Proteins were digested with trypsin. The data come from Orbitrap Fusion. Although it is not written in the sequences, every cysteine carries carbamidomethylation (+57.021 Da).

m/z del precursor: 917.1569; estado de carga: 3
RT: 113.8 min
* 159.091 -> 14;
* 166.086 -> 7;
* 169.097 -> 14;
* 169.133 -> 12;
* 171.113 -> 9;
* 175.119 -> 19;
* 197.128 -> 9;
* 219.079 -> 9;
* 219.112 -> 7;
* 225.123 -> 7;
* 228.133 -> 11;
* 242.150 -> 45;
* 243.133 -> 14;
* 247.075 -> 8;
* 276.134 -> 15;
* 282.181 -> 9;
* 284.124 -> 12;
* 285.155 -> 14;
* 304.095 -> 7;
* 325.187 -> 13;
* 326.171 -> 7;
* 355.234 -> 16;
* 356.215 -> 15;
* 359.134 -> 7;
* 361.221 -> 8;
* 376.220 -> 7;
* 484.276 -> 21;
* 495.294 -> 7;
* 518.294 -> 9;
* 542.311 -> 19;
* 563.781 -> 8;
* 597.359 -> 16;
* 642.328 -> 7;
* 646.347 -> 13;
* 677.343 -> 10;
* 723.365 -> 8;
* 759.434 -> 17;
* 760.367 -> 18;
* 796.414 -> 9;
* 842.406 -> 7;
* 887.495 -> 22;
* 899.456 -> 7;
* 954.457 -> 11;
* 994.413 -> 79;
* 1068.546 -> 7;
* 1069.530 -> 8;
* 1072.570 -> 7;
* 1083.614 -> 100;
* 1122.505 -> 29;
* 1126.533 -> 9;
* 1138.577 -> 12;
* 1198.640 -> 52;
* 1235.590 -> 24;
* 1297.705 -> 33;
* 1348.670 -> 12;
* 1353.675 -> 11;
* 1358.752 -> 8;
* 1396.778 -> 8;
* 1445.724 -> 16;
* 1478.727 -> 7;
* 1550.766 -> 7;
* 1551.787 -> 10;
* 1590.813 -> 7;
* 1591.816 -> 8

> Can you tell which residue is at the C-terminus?
Arginine, symbol R.

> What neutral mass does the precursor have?
2748.449 Da = 3 × (m/z − 1.00728).

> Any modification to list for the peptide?
No modifications to list.

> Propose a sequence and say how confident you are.
LGNPLDKCIDVGAVVDPVQLQTIER, 0.99

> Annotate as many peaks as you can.
171.113: b2; 175.119: y1; 228.133: int(VGA); 285.155: b3; 325.187: int(NPL); 326.171: int(PLD); 495.294: b5; 518.294: y4; 542.311: y9++; 563.781: b10++; 646.347: y5; 677.343: b13++; 759.434: y6; 887.495: y7; 1083.614: y9; 1198.640: y10; 1297.705: y11; 1353.675: b13; 1396.778: y12